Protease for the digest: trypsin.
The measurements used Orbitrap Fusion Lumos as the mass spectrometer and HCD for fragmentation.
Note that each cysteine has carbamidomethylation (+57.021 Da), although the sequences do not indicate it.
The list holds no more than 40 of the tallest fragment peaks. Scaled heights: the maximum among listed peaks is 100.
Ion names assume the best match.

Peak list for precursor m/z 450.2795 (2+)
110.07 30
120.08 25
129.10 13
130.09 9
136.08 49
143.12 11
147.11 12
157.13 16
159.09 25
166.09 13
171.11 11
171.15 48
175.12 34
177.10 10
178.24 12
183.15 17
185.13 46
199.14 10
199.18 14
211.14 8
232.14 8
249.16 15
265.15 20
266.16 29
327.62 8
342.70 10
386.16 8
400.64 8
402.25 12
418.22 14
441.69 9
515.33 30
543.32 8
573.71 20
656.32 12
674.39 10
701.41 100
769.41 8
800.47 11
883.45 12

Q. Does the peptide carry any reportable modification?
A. The answer is no.

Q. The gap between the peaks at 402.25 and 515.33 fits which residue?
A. A residue mass of 113.08, that of leucine or isoleucine (L/I), matches the observed gap of 113.08.

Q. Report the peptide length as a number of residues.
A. Number of residues: 7.

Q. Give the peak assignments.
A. y1 +R = 175.12; y3 +QV = 402.25; y4 +L = 515.33; y5 +W = 701.41; y6 +V = 800.47; b2 +VV = 199.14; y5-NH3^2 = 342.70; a2 = 171.15; imm W = 159.09

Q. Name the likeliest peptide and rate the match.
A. VVWLQVR, high

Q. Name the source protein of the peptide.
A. Shikimate kinase (aroK, Q2RI74), residues 98 to 104; number of other genes with the same peptide: 1.